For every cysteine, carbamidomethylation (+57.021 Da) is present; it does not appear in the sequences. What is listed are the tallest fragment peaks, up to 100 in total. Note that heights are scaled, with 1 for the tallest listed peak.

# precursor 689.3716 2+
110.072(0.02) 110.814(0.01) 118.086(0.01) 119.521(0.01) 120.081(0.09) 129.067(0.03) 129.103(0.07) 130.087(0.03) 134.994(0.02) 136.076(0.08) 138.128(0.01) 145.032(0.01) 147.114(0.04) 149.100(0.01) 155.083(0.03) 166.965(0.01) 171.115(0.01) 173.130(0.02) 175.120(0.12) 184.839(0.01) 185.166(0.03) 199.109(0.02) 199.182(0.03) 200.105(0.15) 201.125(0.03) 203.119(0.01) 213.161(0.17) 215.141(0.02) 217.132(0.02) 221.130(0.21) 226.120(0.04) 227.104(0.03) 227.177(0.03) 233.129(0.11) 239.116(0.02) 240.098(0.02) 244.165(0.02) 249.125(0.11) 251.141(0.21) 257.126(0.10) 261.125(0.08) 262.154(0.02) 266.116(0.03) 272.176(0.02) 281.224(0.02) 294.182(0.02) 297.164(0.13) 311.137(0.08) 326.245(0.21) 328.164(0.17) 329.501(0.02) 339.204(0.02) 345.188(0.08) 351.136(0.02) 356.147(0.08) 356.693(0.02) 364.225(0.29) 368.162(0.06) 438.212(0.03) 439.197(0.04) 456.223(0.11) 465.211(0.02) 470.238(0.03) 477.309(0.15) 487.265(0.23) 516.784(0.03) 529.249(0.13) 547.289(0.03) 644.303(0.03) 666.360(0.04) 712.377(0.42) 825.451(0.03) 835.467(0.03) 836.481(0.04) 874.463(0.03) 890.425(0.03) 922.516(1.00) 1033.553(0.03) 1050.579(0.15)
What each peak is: {"y1 +R": 175.120, "y2 +S": 262.154, "y4 +PQ": 487.265, "y6 +PQ": 712.377, "y6^2": 356.693, "y8 +PL": 922.516, "y9 +Q": 1050.579, "b2 +AG": 129.067, "b3 +A": 200.105, "b4 +Q": 328.164, "b5 +Q": 456.223, "b7 +PL": 666.360, "y4-NH3": 470.238, "y9-NH3": 1033.553, "y9-H2O^2": 516.784, "b4-NH3": 311.137, "b5-H2O": 438.212, "b5-NH3": 439.197, "internal QP": 226.120, "internal QQ": 257.126, "internal QPL": 339.204}
Suggested sequence: AGAQQPLPQPQSR
Assignment confidence: 99%
Mods: none
Calculated mass: 1376.7161 Da
Mass error: +9.1 ppm
Share of listed intensity explained: 47%
Taxon: Homo sapiens
Order not fixed by the main ion series: A1-G2, P6-L7, P8-Q9, P10-Q11

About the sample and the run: Sampled organism(s): Homo sapiens. Protease for the digest: trypsin. The data were collected using HCD fragmentation.